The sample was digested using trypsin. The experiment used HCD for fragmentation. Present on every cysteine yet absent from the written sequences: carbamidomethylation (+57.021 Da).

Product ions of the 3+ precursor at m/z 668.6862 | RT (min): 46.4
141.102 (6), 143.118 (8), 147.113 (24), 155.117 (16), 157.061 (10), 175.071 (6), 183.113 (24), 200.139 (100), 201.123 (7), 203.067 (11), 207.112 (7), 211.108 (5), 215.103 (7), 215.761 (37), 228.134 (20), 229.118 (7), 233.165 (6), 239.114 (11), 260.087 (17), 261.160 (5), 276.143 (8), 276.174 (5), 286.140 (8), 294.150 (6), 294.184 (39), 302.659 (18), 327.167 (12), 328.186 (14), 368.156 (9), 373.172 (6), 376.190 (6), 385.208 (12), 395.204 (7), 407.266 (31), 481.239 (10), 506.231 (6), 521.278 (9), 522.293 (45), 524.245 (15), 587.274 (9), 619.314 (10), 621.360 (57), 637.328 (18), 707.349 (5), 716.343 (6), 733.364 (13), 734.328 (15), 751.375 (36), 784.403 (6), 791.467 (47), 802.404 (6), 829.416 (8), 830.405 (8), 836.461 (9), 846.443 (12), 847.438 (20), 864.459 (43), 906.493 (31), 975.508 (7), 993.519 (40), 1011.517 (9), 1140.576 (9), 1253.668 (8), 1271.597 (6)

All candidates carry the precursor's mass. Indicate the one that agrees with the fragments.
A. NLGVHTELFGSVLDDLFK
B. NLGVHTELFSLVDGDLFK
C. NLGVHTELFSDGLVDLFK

C: NLGVHTELFSDGLVDLFK. b and y ions matched in the spectrum: 14 for A, 14 for B and 16 for C.

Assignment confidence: very strong
Assigned peaks:
147.113,y1
175.071,internal-SD-CO
200.139,a2
201.123,internal-DL-CO
203.067,internal-SD
211.108,b2-NH3
215.103,internal-VD
228.134,b2
229.118,internal-DL
233.165,internal-LF-CO
239.114,internal-HT
260.087,internal-SDG
261.160,internal-LF
286.140,internal-DGL
294.184,y2
302.659,b6-H2O^2
328.186,internal-LVD
368.156,internal-HTE
373.172,internal-SDGL
376.190,b7^2
385.208,internal-DGLV
395.204,internal-GVHT
407.266,y3
481.239,internal-HTEL
521.278,b5
522.293,y4
621.360,y5
733.364,b7-H2O
751.375,b7
791.467,y7
802.404,y14-NH3^2
836.461,a8
846.443,b8-H2O
847.438,b8-NH3
864.459,b8
906.493,y8
975.508,y9-H2O
993.519,y9
1011.517,b9
1140.576,y10
1253.668,y11